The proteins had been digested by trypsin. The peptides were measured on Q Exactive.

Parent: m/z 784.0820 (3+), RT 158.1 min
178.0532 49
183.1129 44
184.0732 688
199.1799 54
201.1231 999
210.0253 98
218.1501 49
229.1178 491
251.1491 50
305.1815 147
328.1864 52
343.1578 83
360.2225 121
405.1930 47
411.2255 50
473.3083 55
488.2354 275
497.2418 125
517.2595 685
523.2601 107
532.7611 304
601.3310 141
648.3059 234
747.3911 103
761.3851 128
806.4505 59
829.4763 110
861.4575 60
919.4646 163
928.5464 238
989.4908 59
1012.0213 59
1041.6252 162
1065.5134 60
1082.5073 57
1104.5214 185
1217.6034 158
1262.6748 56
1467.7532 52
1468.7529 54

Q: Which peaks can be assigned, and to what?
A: 218.1501 = y2; 305.1815 = y3; 517.2595 = y5; 648.3059 = y6; 761.3851 = y7; 989.4908 = y9; 1104.5214 = y10; 1217.6034 = y11; 1467.7532 = y13; 1012.0213 = y19++; 229.1178 = b2; 328.1864 = b3; 411.2255 = b4-H2O; 201.1231 = a2; 251.1491 = IH internal; 1468.7529 = y13 13C

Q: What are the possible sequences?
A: DIVTANGVIHLIDEVLMPDSAK (prob. 99%)

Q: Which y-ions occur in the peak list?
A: y2, y3, y5, y6, y7, y9, y10, y11, y13 and y19.

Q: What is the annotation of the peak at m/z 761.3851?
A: m/z 761.3851 is due to y7, that is, the last 7 residues (LMPDSAK), charge 1+.

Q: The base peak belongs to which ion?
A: The peak at m/z 201.1231 is a2: the first 2 residues (DI), charge 1+, minus CO.

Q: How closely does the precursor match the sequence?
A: Theoretical m/z = 784.0823, thus error = -0.4 ppm.